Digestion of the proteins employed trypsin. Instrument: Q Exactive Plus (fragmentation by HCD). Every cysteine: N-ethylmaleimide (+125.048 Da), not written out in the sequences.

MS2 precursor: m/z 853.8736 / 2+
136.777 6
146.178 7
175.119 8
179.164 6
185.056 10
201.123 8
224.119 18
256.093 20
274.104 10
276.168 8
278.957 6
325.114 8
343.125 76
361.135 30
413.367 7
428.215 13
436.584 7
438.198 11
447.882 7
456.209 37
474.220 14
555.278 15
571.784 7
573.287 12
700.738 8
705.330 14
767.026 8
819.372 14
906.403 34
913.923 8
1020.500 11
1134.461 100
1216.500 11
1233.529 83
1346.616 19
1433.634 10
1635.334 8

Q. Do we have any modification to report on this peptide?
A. The answer is no.

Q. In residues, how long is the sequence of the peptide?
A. 15 residues in total.

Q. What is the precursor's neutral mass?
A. 1705.733 Da, where the mass equals 2 times (m/z − 1.00728).

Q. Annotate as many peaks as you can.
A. 175.119: y1, 185.056: b2-H2O, 201.123: internal SI, 256.093: b3-H2O, 274.104: b3, 276.168: y2, 343.125: b4-H2O, 361.135: b4, 456.209: b5-H2O, 474.220: b5, 555.278: b6-H2O, 573.287: b6, 705.330: y6, 819.372: y7, 906.403: y8, 1134.461: y9, 1216.500: y10-NH3, 1233.529: y10, 1346.616: y11, 1433.634: y12

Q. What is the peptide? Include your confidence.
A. DSASIVCSNNSNNTR
P(correct): 0.99